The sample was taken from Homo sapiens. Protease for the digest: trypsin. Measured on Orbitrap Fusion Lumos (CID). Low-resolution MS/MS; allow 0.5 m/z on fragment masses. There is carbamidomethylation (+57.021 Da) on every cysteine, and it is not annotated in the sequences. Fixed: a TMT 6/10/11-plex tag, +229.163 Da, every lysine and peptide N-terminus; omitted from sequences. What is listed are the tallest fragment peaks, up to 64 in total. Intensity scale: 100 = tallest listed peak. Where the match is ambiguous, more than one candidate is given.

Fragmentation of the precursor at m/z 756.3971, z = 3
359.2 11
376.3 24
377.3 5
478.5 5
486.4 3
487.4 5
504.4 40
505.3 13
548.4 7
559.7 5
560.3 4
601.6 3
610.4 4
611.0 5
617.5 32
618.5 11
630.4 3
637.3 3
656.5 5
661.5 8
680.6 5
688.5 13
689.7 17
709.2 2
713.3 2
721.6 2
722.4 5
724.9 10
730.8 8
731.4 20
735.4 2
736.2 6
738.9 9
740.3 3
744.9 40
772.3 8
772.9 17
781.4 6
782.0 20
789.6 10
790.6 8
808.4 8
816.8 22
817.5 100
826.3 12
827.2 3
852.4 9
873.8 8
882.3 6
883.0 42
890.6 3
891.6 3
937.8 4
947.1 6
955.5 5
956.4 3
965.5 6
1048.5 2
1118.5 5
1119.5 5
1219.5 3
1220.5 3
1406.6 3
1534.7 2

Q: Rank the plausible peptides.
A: EPPCNQYTGTTTALQK
Assignment confidence: very strong

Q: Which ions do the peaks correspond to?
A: b1 359.2; y1 376.3; y1 M+1 377.3; y2-H2O 486.4; y2-NH3 487.4; y2 504.4; y2 M+1 505.3; b8²⁺ 610.4; y3 617.5; y3 M+1 618.5; y4 688.5; b10²⁺ 689.7; b4 713.3; y5 789.6; b13-H2O²⁺ 816.8; b13²⁺ 826.3; y6 890.6; b6 955.5; b6 M+1 956.4; y8 1048.5; b7 1118.5; b8 1219.5

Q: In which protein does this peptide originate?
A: Isoform 2 of cAMP-dependent protein kinase catalytic subunit beta (PRKACB, P22694-2), residues 6 to 21.

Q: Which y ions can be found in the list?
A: y1, y2, y3, y4, y5, y6 and y8.